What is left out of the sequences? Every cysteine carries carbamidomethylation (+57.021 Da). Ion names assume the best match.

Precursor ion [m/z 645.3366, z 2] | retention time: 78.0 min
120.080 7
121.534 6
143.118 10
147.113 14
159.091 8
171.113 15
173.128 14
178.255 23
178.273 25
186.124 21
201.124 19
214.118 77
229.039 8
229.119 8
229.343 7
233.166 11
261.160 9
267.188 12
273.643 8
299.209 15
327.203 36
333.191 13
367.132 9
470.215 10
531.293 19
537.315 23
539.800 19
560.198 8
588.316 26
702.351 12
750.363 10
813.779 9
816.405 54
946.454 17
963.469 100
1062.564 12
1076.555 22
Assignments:
| m/z | ion |
|---|---|
| 147.113 | y_1 |
| 333.191 | y_2 |
| 531.293 | y_4 |
| 816.405 | y_7 |
| 963.469 | y_8 |
| 1076.555 | y_9 |
| 214.118 | b_2 |
| 327.203 | b_3 |
| 588.316 | b_5 |
| 702.351 | b_6 |
| 186.124 | a_2 |
| 299.209 | a_3 |
| 233.166 | int IF-CO |
| 261.160 | int IF |
| 120.080 | Imm-F |
| 159.091 | Imm-W |
Candidate sequences:
#1 [Carbamyl]-GIIFNNGPTWK	90%
Modified residues: carbamylation on the N-terminus; Calculated mass: 1288.6564 Da; Bond coverage: 8 of 10; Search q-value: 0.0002; From protein: Cytochrome P450 2E1 (Cyp2e1, Q05421); Order not fixed by the main ion series: G1-I2, P8-T9

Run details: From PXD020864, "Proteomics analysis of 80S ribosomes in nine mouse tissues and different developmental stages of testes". Source species: Mus musculus. Experimental condition: material: liver; time: adult; extract: 80S ribosome (monosome) proteins. The protein sample was treated with trypsin for digestion. Spectra from Orbitrap Fusion Lumos, fragmentation method HCD.